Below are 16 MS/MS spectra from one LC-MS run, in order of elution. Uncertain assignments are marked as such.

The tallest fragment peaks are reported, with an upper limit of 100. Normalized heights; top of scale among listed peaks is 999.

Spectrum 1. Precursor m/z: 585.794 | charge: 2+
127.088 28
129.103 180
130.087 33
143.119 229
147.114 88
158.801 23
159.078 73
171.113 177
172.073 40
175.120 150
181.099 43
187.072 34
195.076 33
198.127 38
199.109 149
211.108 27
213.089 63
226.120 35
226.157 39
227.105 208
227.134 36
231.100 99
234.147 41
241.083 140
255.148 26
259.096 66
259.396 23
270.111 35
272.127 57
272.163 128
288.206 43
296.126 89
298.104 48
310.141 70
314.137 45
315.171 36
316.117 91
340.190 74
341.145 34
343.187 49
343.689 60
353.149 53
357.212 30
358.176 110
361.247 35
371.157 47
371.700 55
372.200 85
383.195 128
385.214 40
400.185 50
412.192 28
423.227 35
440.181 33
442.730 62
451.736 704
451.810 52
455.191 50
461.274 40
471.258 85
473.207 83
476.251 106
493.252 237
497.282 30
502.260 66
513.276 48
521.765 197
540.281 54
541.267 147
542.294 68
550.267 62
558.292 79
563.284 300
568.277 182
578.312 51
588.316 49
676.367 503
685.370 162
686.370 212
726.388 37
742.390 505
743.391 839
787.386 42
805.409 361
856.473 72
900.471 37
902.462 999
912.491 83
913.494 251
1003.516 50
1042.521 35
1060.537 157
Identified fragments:
- 175.120: y1
- 231.100: a2
- 241.083: b2-H2O
- 259.096: b2
- 288.206: y2
- 298.104: b3-H2O
- 316.117: b3
- 343.187: y5²⁺
- 371.700: y6²⁺
- 588.316: y4
- 685.370: y5
- 742.390: y6
- 912.491: y8
Peptide call: EEGIGPE(cam)NLR
Assignment confidence: possible

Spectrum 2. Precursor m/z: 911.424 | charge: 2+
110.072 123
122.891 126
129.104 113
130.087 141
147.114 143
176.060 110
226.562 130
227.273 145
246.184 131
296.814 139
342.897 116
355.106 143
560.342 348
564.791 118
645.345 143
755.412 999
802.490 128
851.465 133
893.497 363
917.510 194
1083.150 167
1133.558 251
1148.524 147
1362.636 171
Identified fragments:
- 129.104: y1-H2O
- 130.087: y1-NH3
- 147.114: y1
- 246.184: y2
- 560.342: y5
- 917.510: y8
- 1133.558: y10
- 1362.636: y12
Peptide call: GSVSEDNSEDEISNLVK
Assignment confidence: probable
Calculated mass: 1820.8276 Da; Organism: Homo sapiens; Stretches of unproven order: G1-E5, D6-N7, S8-E9, D10-I12, S13-L15

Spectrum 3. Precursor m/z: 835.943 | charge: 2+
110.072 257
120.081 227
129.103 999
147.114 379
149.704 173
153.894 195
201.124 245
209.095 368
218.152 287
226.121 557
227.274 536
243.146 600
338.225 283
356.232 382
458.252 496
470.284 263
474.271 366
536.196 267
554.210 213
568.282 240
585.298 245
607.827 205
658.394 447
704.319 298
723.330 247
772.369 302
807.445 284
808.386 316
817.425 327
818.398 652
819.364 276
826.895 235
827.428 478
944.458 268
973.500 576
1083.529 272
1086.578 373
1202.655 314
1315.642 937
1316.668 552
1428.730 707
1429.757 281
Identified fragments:
- 129.103: y1-H2O
- 147.114: y1
- 201.124: y2-NH3
- 218.152: y2
- 226.121: b2-NH3
- 243.146: b2
- 338.225: b3-H2O
- 356.232: b3
- 474.271: y4
- 568.282: b5-NH3
- 585.298: b5
- 658.394: y6
- 827.428: b7
- 973.500: y8
- 1086.578: y9
- 1315.642: y11
- 1428.730: y12
Peptide call: NKLNDLEE(cam)ALQQAK
Assignment confidence: possible
Not ruled out: NKLNDLE(cam)EALQQAK (unlikely)
Same sequence; the site is what is uncertain.

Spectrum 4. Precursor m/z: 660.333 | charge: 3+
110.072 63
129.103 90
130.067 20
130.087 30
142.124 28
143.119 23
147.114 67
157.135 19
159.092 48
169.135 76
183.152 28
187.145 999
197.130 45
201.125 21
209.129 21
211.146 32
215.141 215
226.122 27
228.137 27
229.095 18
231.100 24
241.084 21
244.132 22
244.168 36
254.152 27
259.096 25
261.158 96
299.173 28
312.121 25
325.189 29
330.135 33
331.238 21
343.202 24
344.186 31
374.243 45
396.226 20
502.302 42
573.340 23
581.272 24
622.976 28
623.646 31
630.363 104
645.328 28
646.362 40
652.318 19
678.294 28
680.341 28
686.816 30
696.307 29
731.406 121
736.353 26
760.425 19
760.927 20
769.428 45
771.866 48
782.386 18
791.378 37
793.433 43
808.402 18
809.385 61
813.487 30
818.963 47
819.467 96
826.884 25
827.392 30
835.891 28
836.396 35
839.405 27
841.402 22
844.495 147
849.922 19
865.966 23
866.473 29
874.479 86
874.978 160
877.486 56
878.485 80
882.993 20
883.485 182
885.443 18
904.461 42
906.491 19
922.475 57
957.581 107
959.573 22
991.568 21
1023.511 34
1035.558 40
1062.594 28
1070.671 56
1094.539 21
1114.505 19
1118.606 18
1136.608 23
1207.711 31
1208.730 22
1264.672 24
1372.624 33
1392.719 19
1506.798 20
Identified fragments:
- 110.072: immonium H
- 129.103: y1-H2O
- 130.087: y1-NH3
- 147.114: y1
- 159.092: immonium W
- 183.152: a2
- 211.146: b2
- 244.132: y4²⁺
- 244.168: y2
- 645.328: y6
- 782.386: y7
- 826.884: y15-NH3²⁺
- 827.392: y15-NH3²⁺ 13C
- 839.405: y8
- 1114.505: y10
Peptide call: IPVQAVWAGW(diox)GHASENPK
Assignment confidence: unlikely

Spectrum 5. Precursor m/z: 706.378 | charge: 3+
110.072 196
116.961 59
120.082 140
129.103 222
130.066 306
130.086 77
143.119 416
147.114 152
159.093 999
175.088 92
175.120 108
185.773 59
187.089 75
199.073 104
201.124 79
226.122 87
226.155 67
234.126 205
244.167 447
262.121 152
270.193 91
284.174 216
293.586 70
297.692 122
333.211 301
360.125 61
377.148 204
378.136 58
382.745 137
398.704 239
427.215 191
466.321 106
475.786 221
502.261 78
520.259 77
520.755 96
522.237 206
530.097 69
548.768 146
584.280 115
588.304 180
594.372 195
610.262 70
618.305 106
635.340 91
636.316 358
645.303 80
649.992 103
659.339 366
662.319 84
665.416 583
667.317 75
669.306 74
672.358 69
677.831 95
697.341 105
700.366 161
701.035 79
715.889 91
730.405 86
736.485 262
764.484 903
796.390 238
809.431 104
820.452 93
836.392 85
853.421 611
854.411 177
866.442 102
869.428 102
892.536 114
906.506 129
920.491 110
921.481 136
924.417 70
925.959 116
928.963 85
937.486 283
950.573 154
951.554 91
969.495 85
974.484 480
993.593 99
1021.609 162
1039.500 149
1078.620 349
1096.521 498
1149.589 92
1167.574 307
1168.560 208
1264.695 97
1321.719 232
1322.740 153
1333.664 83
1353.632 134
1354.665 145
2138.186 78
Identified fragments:
- 110.072: immonium H
- 129.103: y1-H2O
- 130.086: y1-NH3
- 147.114: y1
- 159.093: immonium W
- 175.120: b3-H2O²⁺
- 226.155: y2-H2O
- 244.167: y2
- 270.193: b2
- 297.692: b5²⁺
- 333.211: b6²⁺
- 382.745: b7²⁺
- 398.704: y7²⁺
- 427.215: y8²⁺
- 466.321: b4
- 475.786: b8²⁺
- 520.259: y9²⁺
- 548.768: y10²⁺
- 584.280: y11²⁺
- 588.304: y5
- 594.372: b5
- 659.339: y6
- 665.416: b6
- 700.366: prec-H2O³⁺
- 736.485: a7
- 764.484: b7
- 796.390: y7
- 836.392: y8-NH3
- 853.421: y8
- 928.963: b17-NH3²⁺
- 937.486: b17²⁺
- 950.573: b8
- 1021.609: b9
- 1039.500: y9
- 1078.620: b10
- 1096.521: y10
- 1167.574: y11
- 1264.695: b11
- 1321.719: b12
- 1353.632: y12
Peptide call: RIPVQAVWAGWGHASE(me)NPK
Assignment confidence: probable
Calculated mass: 2116.0966 Da; Stretches of unproven order: R1-I2, P3-V4, S15-N17

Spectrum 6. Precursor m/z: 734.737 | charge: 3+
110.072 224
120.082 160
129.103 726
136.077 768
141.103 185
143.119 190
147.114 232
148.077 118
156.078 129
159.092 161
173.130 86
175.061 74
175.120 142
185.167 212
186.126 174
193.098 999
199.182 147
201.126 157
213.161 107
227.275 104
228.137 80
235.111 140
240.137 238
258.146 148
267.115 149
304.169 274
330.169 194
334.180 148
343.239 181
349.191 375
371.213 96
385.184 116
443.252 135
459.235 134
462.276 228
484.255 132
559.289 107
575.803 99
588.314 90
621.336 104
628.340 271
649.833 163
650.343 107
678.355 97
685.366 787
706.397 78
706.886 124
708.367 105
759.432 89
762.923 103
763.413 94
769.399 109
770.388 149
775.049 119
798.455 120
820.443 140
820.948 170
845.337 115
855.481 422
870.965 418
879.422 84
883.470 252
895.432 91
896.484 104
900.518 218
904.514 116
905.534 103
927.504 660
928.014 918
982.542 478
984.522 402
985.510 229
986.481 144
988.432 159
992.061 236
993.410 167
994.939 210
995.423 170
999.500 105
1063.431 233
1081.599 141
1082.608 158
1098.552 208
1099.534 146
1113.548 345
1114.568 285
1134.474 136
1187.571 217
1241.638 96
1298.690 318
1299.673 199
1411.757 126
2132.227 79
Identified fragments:
- 136.077: immonium Y
- 175.120: y1
- 186.126: int. GK
- 193.098: a1
- 228.137: int. NL
- 240.137: int. KE-H2O
- 258.146: int. KE
- 330.169: int. ITD
- 334.180: y6-H2O²⁺
- 349.191: b2
- 443.252: int. ITDI
- 462.276: b3
- 484.255: y9-NH3²⁺
- 621.336: y11²⁺
- 628.340: y5
- 649.833: y12²⁺
- 678.355: b5
- 685.366: y6
- 706.397: y13²⁺
- 759.432: b13²⁺
- 762.923: y14²⁺
- 798.455: y7
- 820.443: y15²⁺
- 820.948: y15²⁺ 13C
- 855.481: y8
- 870.965: y16²⁺
- 904.514: b7
- 927.504: y17²⁺
- 982.542: y18-H2O²⁺
- 984.522: y9
- 1113.548: y10
- 1241.638: y11
- 1298.690: y12
- 1411.757: y13
Peptide call: (cam)-YKITDIIGKEEGIGPENLR
Assignment confidence: possible
Not ruled out: YK(cam)ITDIIGKEEGIGPENLR (unlikely)
Same sequence; the site is what is uncertain.

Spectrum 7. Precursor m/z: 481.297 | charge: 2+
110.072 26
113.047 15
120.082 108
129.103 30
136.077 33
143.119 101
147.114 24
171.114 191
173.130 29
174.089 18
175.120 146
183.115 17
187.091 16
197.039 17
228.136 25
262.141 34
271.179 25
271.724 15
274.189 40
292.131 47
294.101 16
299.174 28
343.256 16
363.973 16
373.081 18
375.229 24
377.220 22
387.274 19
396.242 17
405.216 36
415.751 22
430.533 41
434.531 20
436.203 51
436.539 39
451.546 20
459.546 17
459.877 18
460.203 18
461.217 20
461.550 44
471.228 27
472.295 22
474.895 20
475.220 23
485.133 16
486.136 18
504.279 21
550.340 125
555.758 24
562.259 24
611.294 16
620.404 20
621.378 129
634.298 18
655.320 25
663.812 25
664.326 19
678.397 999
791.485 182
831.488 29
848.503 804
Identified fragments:
- 136.077: immonium Y
- 143.119: a2
- 171.114: b2
- 175.120: y1
- 228.136: int. GIG
- 274.189: y2
- 292.131: int. GAY
- 299.174: int. GIGA
- 387.274: y3
- 396.242: y7²⁺
- 405.216: int. IGAY
- 472.295: prec-H2O²⁺
- 550.340: y4
- 621.378: y5
- 678.397: y6
- 791.485: y7
- 848.503: y8
Peptide call: IGIGAYLVR
Assignment confidence: confident
Calculated mass: 960.5757 Da; Stretches of unproven order: none

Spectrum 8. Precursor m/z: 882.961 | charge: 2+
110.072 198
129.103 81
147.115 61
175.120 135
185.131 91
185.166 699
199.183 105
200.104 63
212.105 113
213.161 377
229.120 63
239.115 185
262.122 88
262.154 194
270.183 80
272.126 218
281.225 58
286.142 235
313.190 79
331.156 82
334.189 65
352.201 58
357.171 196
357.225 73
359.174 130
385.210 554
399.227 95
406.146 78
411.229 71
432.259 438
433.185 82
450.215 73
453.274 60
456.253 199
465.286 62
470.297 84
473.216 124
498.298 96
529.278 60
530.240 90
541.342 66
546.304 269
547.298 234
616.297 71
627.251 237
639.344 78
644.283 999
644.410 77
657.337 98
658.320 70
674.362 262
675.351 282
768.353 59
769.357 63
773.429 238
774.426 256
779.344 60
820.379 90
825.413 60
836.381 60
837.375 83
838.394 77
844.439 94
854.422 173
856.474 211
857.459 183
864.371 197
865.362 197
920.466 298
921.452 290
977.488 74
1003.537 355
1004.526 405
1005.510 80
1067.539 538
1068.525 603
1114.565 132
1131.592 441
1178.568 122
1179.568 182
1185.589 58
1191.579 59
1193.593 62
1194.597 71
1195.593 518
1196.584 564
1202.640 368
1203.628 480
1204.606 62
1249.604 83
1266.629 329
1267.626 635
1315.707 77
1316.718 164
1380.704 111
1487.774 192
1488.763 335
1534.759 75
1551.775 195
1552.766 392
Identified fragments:
- 175.120: y1
- 185.166: a2
- 213.161: b2
- 262.154: y2
- 270.183: b3
- 272.126: int. VGD
- 286.142: int. GDL
- 313.190: int. LAQ
- 357.225: y3-H2O
- 385.210: b4
- 432.259: y4
- 498.298: b5
- 529.278: y5-H2O
- 547.298: y5
- 657.337: y6-H2O
- 658.320: y6-NH3
- 675.351: y6
- 774.426: y7
- 857.459: y8-CH4SO
- 921.452: y8
- 1004.526: y9-CH4SO
- 1068.525: y9
- 1178.568: y10-H2O
- 1179.568: y10-NH3
- 1196.584: y10
- 1203.628: y11-CH4SO
- 1249.604: y11-H2O
- 1267.626: y11
- 1380.704: y12
- 1488.763: y14-CH4SO
- 1534.759: y14-H2O
- 1552.766: y14
Peptide call: IVGDLAQFM(ox)VQN(deam)GLSR
Assignment confidence: possible
Not ruled out: IVGDLAQFM(ox)VQ(deam)NGLSR (unlikely); IVGDLAQ(deam)FM(ox)VQNGLSR (unlikely); IVGDLAQFM(ox)VQNGLSR at M+1 (unlikely)
Organism: Homo sapiens

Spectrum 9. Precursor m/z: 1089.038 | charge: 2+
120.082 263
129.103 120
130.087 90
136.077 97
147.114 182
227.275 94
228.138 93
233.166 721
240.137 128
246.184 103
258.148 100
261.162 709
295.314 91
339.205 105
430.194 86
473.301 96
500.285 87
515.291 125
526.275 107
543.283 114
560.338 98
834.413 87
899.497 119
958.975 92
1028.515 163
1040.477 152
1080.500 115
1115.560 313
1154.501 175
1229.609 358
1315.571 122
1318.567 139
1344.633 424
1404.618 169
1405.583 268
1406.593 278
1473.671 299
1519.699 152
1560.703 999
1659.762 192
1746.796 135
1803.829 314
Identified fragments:
- 120.082: immonium F
- 129.103: y1-H2O
- 130.087: y1-NH3
- 147.114: y1
- 233.166: a2
- 246.184: y2
- 261.162: b2
- 473.301: y4
- 500.285: b5-H2O
- 560.338: y5
- 899.497: y8
- 958.975: y18²⁺
- 1028.515: y9
- 1080.500: prec-NH3²⁺
- 1115.560: y10
- 1229.609: y11
- 1344.633: y12
- 1473.671: y13
- 1560.703: y14
- 1659.762: y15
- 1746.796: y16
- 1803.829: y17
Peptide call: FIIGSVSEDNSED(-h2o)EISNLVK
Assignment confidence: likely
Not ruled out: FIIGSVSEDNSEDE(-h2o)ISNLVK (unlikely)
Same sequence; the site is what is uncertain.
Organism: Homo sapiens

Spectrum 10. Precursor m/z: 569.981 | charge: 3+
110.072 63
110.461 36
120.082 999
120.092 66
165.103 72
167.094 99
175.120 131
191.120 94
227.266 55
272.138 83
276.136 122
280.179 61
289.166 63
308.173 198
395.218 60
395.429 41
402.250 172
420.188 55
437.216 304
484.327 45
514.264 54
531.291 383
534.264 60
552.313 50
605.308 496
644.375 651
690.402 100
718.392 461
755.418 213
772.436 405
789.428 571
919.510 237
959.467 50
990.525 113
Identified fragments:
- 110.072: immonium H
- 120.082: immonium F
- 167.094: a1
- 175.120: y1
- 272.138: y2-NH3
- 276.136: int. FQ
- 280.179: a2
- 289.166: y2
- 308.173: b2
- 395.218: b7²⁺
- 402.250: y3
- 437.216: b3
- 514.264: y4-NH3
- 531.291: y4
- 534.264: b4
- 552.313: y9²⁺
- 605.308: b5
- 644.375: y5
- 690.402: a6
- 718.392: b6
- 772.436: y6
- 789.428: b7
- 919.510: y7
Peptide call: (cam)-HLEPALAFQLELNR
Assignment confidence: possible
Not ruled out: H(cam)LEPALAFQLELNR (unlikely)
Same sequence; the site is what is uncertain.

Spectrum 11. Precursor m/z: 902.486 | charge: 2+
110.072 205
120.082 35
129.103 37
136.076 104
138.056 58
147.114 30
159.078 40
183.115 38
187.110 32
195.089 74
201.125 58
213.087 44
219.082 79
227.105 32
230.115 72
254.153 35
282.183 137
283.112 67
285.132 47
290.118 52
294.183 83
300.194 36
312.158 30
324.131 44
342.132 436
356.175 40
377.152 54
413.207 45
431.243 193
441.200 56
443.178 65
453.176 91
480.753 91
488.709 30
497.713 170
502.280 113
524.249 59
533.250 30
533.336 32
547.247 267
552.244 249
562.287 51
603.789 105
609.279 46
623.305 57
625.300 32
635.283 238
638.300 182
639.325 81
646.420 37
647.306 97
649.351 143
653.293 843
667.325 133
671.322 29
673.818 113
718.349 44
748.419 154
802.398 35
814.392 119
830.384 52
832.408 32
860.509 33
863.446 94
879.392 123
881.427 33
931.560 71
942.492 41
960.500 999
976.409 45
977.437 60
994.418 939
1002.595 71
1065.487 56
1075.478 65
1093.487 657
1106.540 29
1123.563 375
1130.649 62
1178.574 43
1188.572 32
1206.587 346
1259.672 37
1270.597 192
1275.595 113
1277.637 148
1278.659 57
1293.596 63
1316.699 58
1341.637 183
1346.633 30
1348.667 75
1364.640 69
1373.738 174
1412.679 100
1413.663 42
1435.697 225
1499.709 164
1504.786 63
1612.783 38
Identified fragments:
- 129.103: y1-H2O
- 147.114: y1
- 183.115: b2-H2O
- 201.125: b2
- 282.183: b3-H2O
- 300.194: b3
- 431.243: b4
- 533.336: y5
- 646.420: y6
- 802.398: b8
- 860.509: y8
- 931.560: y9
- 1002.595: y10
- 1130.649: y11
- 1259.672: y12
- 1316.699: y13
- 1373.738: y14
- 1504.786: y15
Peptide call: ISVMGGEQAAN(deam)VLATITK
Assignment confidence: probable
Calculated mass: 1802.9448 Da; Organism: Homo sapiens; Stretches of unproven order: I1-S2, N11-V12, A14-T17

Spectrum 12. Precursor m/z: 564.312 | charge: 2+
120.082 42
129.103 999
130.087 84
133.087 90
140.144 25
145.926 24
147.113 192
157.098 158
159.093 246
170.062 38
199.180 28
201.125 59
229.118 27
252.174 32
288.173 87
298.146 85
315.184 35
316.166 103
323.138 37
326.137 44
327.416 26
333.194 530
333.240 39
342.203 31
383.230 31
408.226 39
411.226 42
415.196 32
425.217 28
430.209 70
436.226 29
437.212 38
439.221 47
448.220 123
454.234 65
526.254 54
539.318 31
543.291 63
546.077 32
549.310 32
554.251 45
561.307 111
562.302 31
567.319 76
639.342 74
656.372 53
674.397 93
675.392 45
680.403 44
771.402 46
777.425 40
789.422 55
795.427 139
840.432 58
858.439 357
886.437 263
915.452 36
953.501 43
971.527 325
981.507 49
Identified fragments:
- 129.103: a2
- 130.087: y1-NH3
- 147.113: y1
- 157.098: b2
- 159.093: immonium W
- 201.125: int. IS
- 229.118: int. LD
- 252.174: b3-H2O
- 315.184: y2-H2O
- 316.166: y2-NH3
- 333.194: y2
- 342.203: int. ILD
- 411.226: int. ISD(-h2o)I
- 430.209: y3-H2O
- 436.226: b5-H2O
- 439.221: int. D(-h2o)ILD
- 448.220: y3
- 454.234: b5
- 539.318: a6
- 543.291: y4-H2O
- 549.310: b6-H2O
- 561.307: y4
- 567.319: b6
- 656.372: y5-H2O
- 674.397: y5
- 680.403: b7
- 771.402: y6
- 777.425: b8-H2O
- 795.427: b8
- 840.432: y7-H2O
- 858.439: y7
- 953.501: y8-H2O
- 971.527: y8
- 981.507: b9
Peptide call: GVISD(-h2o)ILDWK
Assignment confidence: possible
Not ruled out: GVIS(-h2o)DILDWK (unlikely)
Same sequence; the site is what is uncertain.
Organism: Homo sapiens

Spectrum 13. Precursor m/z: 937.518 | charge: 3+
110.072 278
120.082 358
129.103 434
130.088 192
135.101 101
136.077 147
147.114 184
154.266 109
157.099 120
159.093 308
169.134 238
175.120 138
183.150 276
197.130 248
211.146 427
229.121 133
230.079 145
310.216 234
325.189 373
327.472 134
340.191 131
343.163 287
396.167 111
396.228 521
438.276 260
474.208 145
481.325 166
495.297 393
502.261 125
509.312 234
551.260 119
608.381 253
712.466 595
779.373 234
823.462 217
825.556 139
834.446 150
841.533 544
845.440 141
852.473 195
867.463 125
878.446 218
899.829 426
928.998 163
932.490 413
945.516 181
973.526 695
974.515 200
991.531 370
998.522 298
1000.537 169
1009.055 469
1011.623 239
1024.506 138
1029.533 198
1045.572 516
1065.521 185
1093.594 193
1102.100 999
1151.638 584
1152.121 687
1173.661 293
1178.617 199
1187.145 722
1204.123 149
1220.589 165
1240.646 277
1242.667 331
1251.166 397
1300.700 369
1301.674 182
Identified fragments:
- 110.072: immonium H
- 129.103: y1-H2O
- 130.088: y1-NH3
- 147.114: y1
- 159.093: immonium W
- 169.134: int. PV-CO
- 183.150: a2
- 197.130: int. PV
- 211.146: b2
- 310.216: b3
- 325.189: int. PVQ
- 340.191: int. LPE
- 396.228: int. PVQA
- 438.276: b4
- 495.297: int. PVQAV
- 509.312: b5
- 608.381: b6
- 712.466: y6
- 823.462: y14²⁺
- 825.556: y7
- 899.829: y24³⁺
- 973.526: y17²⁺
- 1000.537: y18-NH3²⁺
- 1009.055: y18²⁺
- 1093.594: y19-NH3²⁺
- 1102.100: y19²⁺
- 1151.638: y20²⁺
- 1178.617: y21-NH3²⁺
- 1187.145: y21²⁺
- 1242.667: y22-NH3²⁺
- 1251.166: y22²⁺
- 1300.700: y23²⁺
Peptide call: IPVQAVWAGWGH(cam)ASENPKLPELLLK
Assignment confidence: unlikely
Not ruled out: IPVQAVWAGWGHASE(cam)NPKLPELLLK (unlikely); IPVQAVWAGWGHASENPK(cam)LPELLLK (unlikely)
Same sequence; the site is what is uncertain.

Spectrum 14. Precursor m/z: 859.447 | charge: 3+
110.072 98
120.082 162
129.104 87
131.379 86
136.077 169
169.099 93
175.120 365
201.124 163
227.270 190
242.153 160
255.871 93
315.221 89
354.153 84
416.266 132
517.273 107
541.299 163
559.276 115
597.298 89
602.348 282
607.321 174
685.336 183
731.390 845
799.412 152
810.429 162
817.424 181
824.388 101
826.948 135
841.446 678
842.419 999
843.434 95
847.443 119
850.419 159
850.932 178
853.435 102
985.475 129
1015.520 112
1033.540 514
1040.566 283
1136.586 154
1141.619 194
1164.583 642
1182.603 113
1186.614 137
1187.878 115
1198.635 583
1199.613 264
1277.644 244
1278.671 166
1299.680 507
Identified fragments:
- 110.072: immonium H
- 175.120: y1
- 201.124: int. VT
- 242.153: b2
- 416.266: y3
- 517.273: b9²⁺
- 602.348: y4
- 607.321: b5
- 731.390: y5
- 853.435: prec-H2O³⁺
- 1015.520: b9-H2O
- 1033.540: b9
- 1040.566: y8
- 1136.586: a10
- 1141.619: y9
- 1164.583: b10
- 1198.635: y10
- 1299.680: y11
Peptide call: LQVEHPVTEMITGTD(-h2o)LVEWQLR
Assignment confidence: probable
Calculated mass: 2575.3105 Da; Organism: Homo sapiens; Stretches of unproven order: L1-Q2, V3-H5, P6-E9, D15-V17, Q20-L21

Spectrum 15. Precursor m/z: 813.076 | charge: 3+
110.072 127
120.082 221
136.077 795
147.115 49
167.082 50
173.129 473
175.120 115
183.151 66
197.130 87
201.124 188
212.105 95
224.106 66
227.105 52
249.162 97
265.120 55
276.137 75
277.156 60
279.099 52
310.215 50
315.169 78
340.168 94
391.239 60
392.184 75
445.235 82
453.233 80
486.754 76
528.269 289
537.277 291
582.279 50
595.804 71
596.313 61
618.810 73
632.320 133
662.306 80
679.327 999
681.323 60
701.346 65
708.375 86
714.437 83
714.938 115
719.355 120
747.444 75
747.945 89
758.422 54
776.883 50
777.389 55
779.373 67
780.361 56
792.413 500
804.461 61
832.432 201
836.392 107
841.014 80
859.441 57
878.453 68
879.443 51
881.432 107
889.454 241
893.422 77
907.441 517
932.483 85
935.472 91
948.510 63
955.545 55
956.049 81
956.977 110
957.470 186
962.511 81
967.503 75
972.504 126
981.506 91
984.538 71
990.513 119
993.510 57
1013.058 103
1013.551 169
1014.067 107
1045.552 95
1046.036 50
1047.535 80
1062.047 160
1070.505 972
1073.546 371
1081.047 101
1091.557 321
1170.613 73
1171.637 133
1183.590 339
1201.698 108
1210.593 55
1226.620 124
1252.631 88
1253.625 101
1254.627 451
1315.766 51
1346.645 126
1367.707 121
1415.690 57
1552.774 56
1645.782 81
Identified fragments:
- 120.082: immonium F
- 136.077: immonium Y
- 173.129: int. SL-CO
- 175.120: y1
- 201.124: int. SL
- 227.105: int. PE
- 249.162: int. YI-CO
- 265.120: int. TY
- 276.137: int. FQ
- 277.156: int. YI
- 279.099: int. YD
- 340.168: y5²⁺
- 392.184: int. IYD
- 445.235: b8²⁺
- 453.233: y3
- 486.754: b9-H2O²⁺
- 537.277: b10-H2O²⁺
- 582.279: y4
- 618.810: b11-H2O²⁺
- 632.320: b5
- 662.306: y5-NH3
- 679.327: y5
- 701.346: b6-H2O
- 719.355: b6
- 792.413: y6
- 832.432: b7
- 889.454: b8
- 907.441: y7
- 962.511: a9
- 972.504: b9-H2O
- 990.513: b9
- 1070.505: y8
- 1073.546: b10-H2O
- 1091.557: b10
- 1183.590: y9
- 1226.620: a11
- 1254.627: b11
- 1346.645: y10
- 1367.707: b12
- 1645.782: b14
Peptide call: RFQAQ(deam)SLGTTYIYDIPEMFR
Assignment confidence: possible
Not ruled out: RFQ(deam)AQSLGTTYIYDIPEMFR (possible)
Same sequence; the site is what is uncertain.
Organism: Homo sapiens

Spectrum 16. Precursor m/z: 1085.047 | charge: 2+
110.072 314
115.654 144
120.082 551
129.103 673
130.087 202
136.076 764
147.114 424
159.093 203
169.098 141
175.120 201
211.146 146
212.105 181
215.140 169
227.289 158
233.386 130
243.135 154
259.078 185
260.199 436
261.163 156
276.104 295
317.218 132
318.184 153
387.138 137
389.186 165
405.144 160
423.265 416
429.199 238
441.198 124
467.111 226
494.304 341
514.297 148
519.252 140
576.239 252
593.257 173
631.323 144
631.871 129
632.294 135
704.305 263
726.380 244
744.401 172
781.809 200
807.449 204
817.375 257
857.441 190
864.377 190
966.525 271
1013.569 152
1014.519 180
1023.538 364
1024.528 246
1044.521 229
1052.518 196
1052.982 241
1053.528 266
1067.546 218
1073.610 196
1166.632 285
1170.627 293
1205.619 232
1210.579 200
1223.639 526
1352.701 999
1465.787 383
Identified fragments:
- 129.103: y1-H2O
- 130.087: y1-NH3
- 136.076: immonium Y
- 147.114: y1
- 260.199: y2
- 387.138: int. EM(ox)Q-H2O
- 389.186: int. M(ox)QI
- 405.144: int. EM(ox)Q
- 423.265: y3
- 429.199: b4
- 494.304: y4
- 576.239: b5
- 704.305: b6
- 817.375: b7
- 966.525: y8
- 1166.632: y10
- 1352.701: y11
- 1465.787: y12
Peptide call: ADLEM(ox)QIE(cam)SLTEELAYLK
Assignment confidence: possible
Not ruled out: ADLEM(ox)QIESLTEE(cam)LAYLK (unlikely); ADLEM(ox)QIESLTE(cam)ELAYLK (unlikely)
Same sequence; the site is what is uncertain.

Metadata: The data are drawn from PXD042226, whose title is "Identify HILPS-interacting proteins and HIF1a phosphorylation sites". Organism: Homo sapiens. Conditions of this sample: material: RNA pull-down eluate; treatment: bait: biotinylated antisense HILPS RNA (control). Enzyme: trypsin. Setup: Q Exactive, HCD.